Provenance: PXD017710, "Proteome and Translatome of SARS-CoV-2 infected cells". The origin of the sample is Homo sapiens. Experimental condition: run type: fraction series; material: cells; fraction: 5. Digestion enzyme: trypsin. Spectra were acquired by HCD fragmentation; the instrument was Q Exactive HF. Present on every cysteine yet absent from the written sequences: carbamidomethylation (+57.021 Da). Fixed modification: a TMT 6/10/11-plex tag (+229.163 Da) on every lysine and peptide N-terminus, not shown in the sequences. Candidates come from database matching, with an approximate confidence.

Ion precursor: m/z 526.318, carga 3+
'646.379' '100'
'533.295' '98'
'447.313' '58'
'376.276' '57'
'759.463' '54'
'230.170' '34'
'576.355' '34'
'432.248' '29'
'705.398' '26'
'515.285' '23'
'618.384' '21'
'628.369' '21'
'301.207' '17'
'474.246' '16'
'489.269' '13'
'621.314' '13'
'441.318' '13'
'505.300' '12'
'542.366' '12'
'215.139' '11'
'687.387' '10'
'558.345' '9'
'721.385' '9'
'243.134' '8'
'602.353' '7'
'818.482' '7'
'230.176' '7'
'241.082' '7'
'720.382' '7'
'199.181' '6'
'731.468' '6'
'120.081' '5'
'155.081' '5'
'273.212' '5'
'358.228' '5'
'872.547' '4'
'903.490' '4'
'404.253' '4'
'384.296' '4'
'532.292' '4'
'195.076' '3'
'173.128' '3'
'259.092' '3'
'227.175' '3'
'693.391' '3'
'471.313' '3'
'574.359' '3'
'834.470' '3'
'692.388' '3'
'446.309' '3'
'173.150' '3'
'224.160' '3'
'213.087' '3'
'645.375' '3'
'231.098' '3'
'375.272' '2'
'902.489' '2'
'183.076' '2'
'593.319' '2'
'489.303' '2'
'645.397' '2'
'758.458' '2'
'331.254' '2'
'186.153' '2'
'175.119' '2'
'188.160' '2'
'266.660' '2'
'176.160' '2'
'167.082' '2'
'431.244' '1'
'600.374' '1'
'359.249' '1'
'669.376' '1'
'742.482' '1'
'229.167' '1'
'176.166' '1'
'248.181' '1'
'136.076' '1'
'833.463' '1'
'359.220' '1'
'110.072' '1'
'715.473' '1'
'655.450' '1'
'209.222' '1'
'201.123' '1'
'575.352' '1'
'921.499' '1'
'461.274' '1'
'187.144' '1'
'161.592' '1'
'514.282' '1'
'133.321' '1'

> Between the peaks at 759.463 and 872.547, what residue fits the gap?
The spacing of 113.084 matches leucine or isoleucine (L/I), whose residue mass is 113.084.

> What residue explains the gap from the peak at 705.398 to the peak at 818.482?
The difference is 113.084, which corresponds to leucine or isoleucine (L/I), residue mass 113.084.

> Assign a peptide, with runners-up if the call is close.
AMTILLEEAK
ID confidence: 99%
Other candidates: nothing close

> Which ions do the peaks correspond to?
y_1+ 376.276; y_2+ 447.313; y_2++ 224.160; y_3+ 576.355; y_4+ 705.398; y_5+ 818.482; b_1+ 301.207; b_2+ 432.248; b_3+ 533.295; b_4+ 646.379; b_5+ 759.463; b_6+ 872.547; y_1-NH3+ 359.249; y_3-H2O+ 558.345; y_4-H2O+ 687.387; b_3-H2O+ 515.285; b_4-H2O+ 628.369; a_1+ 273.212; a_2+ 404.253; a_3+ 505.300; a_4+ 618.384; a_5+ 731.468; int(TI-CO) 187.144; int(IL-CO) 199.181; int(TI) 215.139; int(IL) 227.175; int(EE-CO) 231.098; int(EE-H2O) 241.082; int(LE) 243.134; int(EE) 259.092; intact tag 230.170

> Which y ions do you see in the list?
y1, y2, y3, y4 and y5.